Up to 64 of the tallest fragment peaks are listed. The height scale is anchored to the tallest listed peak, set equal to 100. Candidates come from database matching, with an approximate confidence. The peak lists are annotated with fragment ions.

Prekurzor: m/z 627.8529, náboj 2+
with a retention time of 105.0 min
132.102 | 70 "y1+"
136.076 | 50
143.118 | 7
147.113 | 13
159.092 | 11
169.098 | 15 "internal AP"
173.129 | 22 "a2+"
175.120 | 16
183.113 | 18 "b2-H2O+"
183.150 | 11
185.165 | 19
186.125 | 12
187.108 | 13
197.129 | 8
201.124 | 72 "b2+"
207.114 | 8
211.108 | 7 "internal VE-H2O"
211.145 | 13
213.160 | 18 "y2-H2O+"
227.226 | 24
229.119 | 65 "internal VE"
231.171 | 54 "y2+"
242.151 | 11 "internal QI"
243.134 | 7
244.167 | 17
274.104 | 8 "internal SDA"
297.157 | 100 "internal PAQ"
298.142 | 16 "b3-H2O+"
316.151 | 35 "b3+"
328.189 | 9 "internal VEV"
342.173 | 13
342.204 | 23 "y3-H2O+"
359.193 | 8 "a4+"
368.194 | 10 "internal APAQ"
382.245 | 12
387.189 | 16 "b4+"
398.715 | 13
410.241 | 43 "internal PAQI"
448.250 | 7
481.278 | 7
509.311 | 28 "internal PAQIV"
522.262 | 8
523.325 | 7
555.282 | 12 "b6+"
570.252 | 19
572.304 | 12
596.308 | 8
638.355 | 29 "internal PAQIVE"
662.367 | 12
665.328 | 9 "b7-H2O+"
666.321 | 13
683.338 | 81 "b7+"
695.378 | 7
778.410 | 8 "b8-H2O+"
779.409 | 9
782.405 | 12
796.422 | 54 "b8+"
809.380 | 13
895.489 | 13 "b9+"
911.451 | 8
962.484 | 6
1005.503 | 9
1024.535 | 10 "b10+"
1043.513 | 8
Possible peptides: {"ISDAPAQIVEVL": "almost certain, 99%"}
Matched intensity: 67%
Bond coverage: 9 of 11
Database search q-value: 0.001
Measured neutral mass: 1253.691 Da
Peptide ends: one end was not made by the enzyme

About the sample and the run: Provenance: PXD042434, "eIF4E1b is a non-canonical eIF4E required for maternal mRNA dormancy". Species sampled: Danio rerio. Peptides were produced with trypsin as the protease. Peptide fragmentation: HCD.